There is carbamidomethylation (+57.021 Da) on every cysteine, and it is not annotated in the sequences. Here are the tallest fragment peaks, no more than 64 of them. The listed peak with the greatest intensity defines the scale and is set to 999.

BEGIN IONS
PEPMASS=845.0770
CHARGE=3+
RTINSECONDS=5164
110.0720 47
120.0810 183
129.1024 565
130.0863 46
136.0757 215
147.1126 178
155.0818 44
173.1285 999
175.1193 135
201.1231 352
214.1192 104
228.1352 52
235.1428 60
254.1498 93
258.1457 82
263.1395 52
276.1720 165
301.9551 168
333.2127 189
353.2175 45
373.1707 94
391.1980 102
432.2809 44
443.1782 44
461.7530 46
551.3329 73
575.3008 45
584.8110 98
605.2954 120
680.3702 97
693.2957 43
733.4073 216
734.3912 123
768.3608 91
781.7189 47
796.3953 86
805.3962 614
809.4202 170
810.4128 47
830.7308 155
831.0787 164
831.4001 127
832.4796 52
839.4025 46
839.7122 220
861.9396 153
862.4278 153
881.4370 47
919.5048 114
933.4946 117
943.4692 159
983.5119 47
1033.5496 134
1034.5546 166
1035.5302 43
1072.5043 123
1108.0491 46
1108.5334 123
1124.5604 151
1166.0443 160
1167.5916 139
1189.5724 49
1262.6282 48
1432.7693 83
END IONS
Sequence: no confident match

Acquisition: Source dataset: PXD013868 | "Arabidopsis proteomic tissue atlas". Organism(s): Arabidopsis thaliana. Conditions of this sample: strain: Columbia-0; genotype: wild type. Protein digestion was performed with trypsin. The instrument was Q Exactive HF, and the fragmentation method was HCD.